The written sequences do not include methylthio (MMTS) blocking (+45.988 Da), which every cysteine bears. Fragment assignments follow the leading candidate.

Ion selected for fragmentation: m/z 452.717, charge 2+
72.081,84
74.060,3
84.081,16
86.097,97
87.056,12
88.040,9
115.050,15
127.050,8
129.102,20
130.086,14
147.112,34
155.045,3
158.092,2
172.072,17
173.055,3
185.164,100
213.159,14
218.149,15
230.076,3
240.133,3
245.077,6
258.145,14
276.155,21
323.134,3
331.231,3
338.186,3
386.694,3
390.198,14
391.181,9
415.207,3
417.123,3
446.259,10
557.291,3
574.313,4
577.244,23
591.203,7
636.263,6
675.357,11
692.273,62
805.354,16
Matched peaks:
147.11	y1 +K
276.16	y2 +E
391.18	y3 +D
577.24	y5 +GE
692.27	y6 +D
805.35	y7 +I
213.16	b2 +VI
129.10	y1-H2O
130.09	y1-NH3
258.15	y2-H2O
185.16	a2
173.06	int DG
245.08	int ED
417.12	int DGED
72.08	imm V
84.08	imm K-NH3
86.10	imm L/I
88.04	imm D
Candidates: {"VIDGEDEK": 0.99}
Modified residues: none; Molecular formula: C37H61N9O17; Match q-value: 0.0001; From protein: Serine--tRNA ligase, cytoplasmic (SES1, P07284); Position in protein: 234-241; Protein's organism: Saccharomyces cerevisiae; Precursor neutral mass: 903.419 Da; Order not shown by the fragments: G4-E5

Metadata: The specimen is from Saccharomyces cerevisiae. Experimental condition: material: whole cell lysate, affinity pulldown eluate; medium: YPD; time: mid-exponential phase. For digestion, trypsin was used. Acquired on Q Exactive.